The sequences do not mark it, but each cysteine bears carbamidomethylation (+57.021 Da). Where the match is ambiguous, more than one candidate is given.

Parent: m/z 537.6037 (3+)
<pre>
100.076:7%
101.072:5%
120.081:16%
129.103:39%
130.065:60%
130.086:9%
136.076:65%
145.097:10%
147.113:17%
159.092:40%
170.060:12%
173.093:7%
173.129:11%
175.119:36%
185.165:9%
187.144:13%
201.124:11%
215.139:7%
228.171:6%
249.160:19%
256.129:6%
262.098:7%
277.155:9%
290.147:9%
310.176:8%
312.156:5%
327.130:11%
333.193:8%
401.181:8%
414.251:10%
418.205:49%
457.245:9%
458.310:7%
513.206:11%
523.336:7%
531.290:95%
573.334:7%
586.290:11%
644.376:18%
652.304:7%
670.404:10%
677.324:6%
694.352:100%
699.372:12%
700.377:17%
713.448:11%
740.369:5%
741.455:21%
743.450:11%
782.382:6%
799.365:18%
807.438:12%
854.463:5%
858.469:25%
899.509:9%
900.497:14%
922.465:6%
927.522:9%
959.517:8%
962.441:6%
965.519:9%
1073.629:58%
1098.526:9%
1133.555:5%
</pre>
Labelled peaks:
| m/z | ion |
|---|---|
| 136.076 | imm. Y |
| 159.092 | imm. W |
| 175.119 | y1 |
| 185.165 | a2 |
| 310.176 | b3-NH3 |
| 1098.526 | y8 |
Shortlist:
* VLNWYCITKEER: 55%
* MLRRTLSCACGTGK: 10%
The evidence is split between these peptides.
Measured neutral mass: 1609.789 Da

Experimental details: Sample organism: Trypanosoma brucei. Conditions of this sample: material: cells; time: bloodstream form. Digest: trypsin. For these measurements the instrument was Q Exactive. The software merged each recognised isotope cluster into one peak at charge 1.